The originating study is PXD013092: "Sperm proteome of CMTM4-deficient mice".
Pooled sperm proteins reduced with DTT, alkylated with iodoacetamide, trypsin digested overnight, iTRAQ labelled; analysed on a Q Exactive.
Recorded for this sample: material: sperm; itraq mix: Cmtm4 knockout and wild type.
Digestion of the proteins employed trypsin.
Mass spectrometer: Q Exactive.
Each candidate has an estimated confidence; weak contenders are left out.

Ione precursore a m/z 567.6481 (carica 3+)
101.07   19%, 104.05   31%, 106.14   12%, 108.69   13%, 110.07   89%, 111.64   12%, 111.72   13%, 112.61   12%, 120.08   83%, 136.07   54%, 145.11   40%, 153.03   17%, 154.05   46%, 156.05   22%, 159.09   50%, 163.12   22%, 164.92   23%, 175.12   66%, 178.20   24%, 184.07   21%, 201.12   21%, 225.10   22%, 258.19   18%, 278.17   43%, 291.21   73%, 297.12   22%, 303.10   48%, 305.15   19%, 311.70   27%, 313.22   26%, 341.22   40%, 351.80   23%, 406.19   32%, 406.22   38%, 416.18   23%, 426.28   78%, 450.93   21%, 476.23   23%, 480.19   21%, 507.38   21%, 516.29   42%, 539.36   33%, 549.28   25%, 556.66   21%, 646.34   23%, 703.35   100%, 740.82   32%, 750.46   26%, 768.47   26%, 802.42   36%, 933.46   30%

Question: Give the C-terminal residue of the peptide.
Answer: Arginine (R)

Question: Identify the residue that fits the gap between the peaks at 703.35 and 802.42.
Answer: The spacing comes out at 99.07. That corresponds to valine (V), residue mass 99.07.

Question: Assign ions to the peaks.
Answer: 175.12 (y1+ +R), 476.23 (y3+ +WD), 646.34 (y5+ +GL), 703.35 (y6+ +G), 802.42 (y7+ +V), 933.46 (y8+ +M), 258.19 (b1+ +(+144.10)-L), 426.28 (b3+ +PA), 539.36 (b4+ +I), 768.47 (b6+ +TQ), 750.46 (b6-H2O+), 101.07 (Imm-Q), 104.05 (Imm-M), 159.09 (Imm-W), 145.11 (intact tag)

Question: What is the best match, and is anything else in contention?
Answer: (+144.10)-LPAITQMVGGLWDR
ID confidence: confident